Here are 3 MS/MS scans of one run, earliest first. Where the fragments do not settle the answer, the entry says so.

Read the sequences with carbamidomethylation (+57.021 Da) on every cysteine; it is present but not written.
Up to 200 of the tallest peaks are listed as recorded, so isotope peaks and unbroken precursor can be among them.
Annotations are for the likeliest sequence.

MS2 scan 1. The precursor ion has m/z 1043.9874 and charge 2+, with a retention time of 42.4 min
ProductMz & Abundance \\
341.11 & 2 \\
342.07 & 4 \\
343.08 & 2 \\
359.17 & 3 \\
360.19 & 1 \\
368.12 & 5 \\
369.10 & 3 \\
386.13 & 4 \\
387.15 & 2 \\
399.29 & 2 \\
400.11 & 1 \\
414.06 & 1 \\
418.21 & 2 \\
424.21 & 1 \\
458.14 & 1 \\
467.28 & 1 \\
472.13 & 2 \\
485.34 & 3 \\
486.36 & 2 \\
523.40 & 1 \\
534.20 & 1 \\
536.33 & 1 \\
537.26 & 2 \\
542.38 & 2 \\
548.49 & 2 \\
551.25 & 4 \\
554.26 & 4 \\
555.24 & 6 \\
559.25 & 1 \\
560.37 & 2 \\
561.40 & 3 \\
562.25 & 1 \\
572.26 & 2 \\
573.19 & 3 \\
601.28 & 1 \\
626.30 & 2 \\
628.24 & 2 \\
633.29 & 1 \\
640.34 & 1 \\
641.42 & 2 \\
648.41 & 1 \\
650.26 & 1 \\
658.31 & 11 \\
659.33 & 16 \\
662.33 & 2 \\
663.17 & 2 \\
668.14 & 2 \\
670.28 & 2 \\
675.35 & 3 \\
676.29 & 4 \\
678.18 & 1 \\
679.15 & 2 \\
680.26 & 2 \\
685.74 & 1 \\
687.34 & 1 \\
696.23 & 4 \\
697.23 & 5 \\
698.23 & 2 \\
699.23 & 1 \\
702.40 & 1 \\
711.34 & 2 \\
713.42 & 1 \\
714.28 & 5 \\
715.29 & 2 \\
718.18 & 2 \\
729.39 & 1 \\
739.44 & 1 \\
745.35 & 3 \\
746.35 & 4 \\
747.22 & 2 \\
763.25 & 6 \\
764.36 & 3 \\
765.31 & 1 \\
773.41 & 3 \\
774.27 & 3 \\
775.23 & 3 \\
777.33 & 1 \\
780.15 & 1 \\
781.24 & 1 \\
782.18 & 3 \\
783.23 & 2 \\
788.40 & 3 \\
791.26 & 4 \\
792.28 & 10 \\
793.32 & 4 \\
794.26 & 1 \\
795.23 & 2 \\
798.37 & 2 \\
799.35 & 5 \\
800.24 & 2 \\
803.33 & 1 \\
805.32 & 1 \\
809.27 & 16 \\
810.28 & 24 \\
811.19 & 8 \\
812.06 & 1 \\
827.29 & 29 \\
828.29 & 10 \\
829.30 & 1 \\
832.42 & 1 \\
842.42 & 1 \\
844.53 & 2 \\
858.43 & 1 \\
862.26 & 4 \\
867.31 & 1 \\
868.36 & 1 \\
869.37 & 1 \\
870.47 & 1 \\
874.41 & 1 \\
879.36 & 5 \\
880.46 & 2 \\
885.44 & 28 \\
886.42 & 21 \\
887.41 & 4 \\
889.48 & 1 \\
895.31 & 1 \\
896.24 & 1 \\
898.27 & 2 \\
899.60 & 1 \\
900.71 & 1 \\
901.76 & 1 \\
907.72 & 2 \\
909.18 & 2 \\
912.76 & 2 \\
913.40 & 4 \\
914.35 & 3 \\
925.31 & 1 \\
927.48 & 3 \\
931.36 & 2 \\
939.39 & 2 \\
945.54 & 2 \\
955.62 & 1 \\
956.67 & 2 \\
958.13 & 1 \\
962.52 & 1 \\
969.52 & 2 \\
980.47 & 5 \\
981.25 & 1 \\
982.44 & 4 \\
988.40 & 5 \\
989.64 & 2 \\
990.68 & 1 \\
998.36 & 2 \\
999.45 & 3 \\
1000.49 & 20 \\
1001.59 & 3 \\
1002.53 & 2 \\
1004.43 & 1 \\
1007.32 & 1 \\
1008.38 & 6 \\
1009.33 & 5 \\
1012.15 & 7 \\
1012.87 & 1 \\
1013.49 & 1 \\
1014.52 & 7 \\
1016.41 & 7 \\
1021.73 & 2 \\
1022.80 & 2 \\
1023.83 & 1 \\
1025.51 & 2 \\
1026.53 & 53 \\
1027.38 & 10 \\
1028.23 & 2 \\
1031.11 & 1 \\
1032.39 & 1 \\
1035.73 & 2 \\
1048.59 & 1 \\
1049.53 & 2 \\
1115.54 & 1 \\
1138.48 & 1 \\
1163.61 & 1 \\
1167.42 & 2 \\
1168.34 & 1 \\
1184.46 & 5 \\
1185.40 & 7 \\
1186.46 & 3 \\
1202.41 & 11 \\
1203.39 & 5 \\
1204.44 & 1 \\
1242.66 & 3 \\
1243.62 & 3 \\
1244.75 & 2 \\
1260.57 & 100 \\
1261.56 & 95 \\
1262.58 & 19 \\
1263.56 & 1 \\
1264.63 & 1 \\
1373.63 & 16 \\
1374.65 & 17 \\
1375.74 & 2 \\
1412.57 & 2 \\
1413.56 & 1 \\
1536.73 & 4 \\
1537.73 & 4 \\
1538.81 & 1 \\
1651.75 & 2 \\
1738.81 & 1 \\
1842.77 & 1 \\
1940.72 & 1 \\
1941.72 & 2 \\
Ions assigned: 359.17 y3, 551.25 b5, 561.40 y5, 562.25 y5 isotope, 658.31 y6-17, 675.35 y6, 696.23 b6-18, 697.23 b6-17, 698.23 b6-17 isotope, 714.28 b6, 715.29 b6 isotope, 788.40 y7, 799.35 a7, 809.27 b7-18, 810.28 b7-17, 811.19 b7-17 isotope, 827.29 b7, 828.29 b7 isotope, 885.44 y8, 1184.46 b10-18, 1185.40 b10-17, 1186.46 b10-17 isotope, 1202.41 b10, 1203.39 b10 isotope, 1242.66 y11-18, 1243.62 y11-17, 1244.75 y11-17 isotope, 1260.57 y11, 1261.56 y11 isotope, 1373.63 y12, 1536.73 y13
Possible peptides:
1) M[+15.9949]SNSDYLPDYPLNSDLVK (0.90)
Chemical formula: C91H139N21O33S; Residues whose order the peaks leave open: M1-D5, P8-Y10, S14-D15, L16-K18

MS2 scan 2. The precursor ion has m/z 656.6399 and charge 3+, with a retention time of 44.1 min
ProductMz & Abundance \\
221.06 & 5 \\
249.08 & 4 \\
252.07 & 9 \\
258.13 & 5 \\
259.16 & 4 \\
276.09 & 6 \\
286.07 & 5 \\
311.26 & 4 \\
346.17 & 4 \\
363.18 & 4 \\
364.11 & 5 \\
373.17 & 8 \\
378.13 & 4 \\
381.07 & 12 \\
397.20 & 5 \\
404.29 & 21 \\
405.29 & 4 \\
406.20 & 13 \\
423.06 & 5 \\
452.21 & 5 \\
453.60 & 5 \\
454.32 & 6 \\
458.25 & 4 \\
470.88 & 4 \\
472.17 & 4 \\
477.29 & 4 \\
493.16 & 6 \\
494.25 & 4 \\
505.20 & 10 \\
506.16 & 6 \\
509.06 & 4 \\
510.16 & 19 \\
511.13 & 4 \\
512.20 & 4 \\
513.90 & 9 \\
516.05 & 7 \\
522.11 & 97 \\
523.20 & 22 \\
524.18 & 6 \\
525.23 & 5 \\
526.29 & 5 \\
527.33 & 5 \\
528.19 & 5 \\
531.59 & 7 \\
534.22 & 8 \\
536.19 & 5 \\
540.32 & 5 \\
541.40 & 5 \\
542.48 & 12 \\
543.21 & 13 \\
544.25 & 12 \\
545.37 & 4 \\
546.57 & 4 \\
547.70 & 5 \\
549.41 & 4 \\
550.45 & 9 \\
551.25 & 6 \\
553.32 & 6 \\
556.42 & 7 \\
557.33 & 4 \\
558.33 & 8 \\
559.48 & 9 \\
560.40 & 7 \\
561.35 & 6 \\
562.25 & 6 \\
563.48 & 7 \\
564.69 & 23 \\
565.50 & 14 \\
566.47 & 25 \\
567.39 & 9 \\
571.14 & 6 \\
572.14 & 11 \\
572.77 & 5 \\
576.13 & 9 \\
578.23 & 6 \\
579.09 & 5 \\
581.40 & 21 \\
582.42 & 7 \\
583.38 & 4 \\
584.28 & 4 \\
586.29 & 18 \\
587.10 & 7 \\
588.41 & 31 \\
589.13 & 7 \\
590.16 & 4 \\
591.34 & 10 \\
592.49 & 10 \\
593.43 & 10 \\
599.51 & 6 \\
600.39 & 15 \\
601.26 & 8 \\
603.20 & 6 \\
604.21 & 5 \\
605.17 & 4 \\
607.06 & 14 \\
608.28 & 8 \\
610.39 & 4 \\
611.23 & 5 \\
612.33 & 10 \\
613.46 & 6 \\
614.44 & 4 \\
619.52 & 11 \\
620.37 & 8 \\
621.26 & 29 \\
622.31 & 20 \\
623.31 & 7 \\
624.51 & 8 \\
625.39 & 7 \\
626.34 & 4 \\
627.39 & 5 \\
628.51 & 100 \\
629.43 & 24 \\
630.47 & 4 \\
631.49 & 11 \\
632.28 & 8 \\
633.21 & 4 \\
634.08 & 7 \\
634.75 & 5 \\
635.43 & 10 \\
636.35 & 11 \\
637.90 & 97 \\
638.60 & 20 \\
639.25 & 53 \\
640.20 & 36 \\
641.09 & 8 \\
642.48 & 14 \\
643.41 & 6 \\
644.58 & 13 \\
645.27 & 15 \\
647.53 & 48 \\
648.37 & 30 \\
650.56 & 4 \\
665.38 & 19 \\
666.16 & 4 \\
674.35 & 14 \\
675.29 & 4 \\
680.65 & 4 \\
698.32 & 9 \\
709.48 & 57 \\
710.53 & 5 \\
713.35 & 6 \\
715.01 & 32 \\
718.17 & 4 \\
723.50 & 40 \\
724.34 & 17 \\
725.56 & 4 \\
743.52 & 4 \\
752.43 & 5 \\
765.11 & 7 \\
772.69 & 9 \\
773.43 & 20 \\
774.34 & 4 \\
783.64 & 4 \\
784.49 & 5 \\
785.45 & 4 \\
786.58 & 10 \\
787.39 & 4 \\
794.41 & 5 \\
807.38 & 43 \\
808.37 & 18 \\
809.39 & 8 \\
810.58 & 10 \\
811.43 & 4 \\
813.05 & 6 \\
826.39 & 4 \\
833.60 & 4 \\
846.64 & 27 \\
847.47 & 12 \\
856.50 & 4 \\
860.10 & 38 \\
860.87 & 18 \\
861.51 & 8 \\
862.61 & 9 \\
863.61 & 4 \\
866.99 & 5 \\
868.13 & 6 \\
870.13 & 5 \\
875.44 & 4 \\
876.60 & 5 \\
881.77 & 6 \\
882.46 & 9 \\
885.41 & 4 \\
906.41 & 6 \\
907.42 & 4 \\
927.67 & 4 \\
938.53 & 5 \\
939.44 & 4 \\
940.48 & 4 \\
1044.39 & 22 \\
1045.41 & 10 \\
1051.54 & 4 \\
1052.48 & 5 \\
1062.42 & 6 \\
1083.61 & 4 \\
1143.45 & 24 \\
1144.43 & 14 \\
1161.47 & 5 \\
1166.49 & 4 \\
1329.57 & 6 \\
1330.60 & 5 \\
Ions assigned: 404.29 y6(2+), 406.20 b3-18, 505.20 b4-18 or y4-17, 522.11 y4, 581.40 b10(2+), 621.26 y5, 674.35 b11(2+), 723.50 y12(2+), 772.69 b13(2+) or y13(2+), 807.38 y6, 808.37 y6 isotope, 846.64 y14(2+), 906.41 y7, 907.42 y7 isotope, 1062.42 b9, 1161.47 b10
Possible peptides:
1) EFFVDEHSAVWVPMM[+15.9949]K (0.70)
2) EFFVDEHSAVWVPM[+15.9949]MK (0.25)
The peaks do not settle the modification site.

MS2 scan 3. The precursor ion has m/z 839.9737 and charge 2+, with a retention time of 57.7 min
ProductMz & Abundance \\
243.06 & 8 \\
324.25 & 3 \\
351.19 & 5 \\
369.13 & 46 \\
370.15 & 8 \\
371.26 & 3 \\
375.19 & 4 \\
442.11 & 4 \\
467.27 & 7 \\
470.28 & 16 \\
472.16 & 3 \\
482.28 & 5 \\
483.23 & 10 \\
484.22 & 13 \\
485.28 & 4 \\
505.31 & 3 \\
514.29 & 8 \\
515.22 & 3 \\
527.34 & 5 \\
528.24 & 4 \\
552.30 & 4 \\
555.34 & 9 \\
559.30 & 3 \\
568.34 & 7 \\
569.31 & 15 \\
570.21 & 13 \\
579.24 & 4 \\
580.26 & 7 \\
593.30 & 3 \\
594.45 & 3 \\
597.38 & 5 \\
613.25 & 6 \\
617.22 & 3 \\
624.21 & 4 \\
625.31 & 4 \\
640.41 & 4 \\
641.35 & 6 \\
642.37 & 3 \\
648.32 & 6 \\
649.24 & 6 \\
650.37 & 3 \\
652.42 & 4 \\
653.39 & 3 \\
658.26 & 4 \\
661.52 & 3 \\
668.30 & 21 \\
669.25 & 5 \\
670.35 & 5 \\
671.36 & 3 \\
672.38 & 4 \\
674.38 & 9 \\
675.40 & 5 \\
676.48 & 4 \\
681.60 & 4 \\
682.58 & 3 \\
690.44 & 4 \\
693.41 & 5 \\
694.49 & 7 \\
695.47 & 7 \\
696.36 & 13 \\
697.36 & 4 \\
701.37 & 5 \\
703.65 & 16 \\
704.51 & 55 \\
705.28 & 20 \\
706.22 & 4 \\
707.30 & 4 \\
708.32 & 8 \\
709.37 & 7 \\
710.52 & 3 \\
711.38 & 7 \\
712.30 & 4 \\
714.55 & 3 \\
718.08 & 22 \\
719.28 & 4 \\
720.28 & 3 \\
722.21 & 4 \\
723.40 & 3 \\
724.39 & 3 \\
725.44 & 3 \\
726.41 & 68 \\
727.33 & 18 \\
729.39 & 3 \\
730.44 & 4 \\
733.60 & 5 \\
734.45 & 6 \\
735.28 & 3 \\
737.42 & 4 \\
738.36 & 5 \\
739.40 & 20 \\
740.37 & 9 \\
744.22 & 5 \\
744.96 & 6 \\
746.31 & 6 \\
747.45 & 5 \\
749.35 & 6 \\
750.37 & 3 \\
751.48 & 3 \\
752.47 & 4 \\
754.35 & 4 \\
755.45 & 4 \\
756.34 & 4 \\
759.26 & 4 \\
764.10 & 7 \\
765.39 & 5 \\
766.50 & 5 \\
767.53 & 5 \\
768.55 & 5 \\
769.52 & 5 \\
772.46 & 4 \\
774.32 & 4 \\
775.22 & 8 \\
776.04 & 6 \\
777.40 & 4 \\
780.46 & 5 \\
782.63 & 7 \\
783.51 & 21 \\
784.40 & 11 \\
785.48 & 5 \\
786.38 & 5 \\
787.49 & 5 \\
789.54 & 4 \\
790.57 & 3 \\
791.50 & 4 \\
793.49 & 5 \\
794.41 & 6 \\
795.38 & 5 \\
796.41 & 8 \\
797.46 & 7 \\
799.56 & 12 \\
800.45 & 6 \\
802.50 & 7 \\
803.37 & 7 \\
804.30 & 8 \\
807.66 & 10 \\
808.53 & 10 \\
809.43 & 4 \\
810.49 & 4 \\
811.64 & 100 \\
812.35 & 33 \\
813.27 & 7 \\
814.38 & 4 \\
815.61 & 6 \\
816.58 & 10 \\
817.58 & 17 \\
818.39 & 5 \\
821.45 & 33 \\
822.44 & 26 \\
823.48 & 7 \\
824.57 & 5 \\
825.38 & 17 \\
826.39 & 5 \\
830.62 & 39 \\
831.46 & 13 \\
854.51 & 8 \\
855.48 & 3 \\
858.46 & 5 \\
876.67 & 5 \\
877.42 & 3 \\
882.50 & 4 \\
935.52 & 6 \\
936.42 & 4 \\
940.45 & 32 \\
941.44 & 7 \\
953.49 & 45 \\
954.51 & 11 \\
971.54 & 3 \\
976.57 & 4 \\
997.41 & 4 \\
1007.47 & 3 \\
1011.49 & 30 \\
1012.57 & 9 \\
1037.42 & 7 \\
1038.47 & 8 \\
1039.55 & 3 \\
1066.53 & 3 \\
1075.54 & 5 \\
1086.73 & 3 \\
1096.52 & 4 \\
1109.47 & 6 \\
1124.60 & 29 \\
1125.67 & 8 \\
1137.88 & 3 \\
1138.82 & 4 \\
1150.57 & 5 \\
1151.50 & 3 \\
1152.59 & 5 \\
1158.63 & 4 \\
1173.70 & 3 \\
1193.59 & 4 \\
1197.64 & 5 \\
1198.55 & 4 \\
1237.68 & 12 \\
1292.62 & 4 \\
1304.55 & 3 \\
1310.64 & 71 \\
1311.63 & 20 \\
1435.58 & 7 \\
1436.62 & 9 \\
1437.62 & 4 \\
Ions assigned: 351.19 y3-18, 369.13 y3, 370.15 y3 isotope, 442.11 b4, 482.28 y4, 555.34 b5, 668.30 b6, 669.25 b6 isotope, 726.41 y6, 727.33 y6 isotope, 739.40 b7, 740.37 b7 isotope, 804.30 y14(2+), 825.38 y7, 830.62 precursor-18(2+), 940.45 y8, 941.44 y8 isotope, 953.49 b9, 954.51 b9 isotope, 1011.49 y9, 1012.57 y9 isotope, 1124.60 y10, 1125.67 y10 isotope, 1197.64 b11, 1198.55 b11 isotope, 1237.68 y11, 1292.62 b12-18, 1310.64 b12, 1311.63 b12 isotope
Possible peptides:
1) APCLLLADVPFLPPR (0.99)
Chemical formula: C79H127N19O19S; Residues whose order the peaks leave open: P2-L4, P10-F11, P13-R15

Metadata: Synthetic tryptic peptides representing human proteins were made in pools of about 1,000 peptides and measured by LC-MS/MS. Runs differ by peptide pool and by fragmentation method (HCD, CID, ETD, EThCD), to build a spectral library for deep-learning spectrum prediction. Recorded for this sample: run type: standard; material: synthetic tryptic peptide pool. Acquired on Orbitrap Fusion ETD with CID. MS2 resolution: low (0.5 m/z tolerance). Source: synthetic peptides.